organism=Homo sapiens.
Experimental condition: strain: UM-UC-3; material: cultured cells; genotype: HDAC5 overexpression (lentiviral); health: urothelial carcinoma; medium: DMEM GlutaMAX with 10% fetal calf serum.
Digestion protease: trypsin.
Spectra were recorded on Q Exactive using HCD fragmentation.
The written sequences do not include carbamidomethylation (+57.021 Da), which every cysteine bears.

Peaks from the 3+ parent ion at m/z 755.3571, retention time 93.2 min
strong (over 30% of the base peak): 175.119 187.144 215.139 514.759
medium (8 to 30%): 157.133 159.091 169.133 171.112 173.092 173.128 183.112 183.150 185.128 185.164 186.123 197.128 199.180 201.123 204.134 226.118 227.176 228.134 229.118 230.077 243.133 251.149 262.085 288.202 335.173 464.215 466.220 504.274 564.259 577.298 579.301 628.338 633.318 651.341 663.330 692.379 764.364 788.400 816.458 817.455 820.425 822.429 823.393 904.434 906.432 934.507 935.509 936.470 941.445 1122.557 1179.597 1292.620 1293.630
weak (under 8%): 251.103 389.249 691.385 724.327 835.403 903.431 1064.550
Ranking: no peptide assigned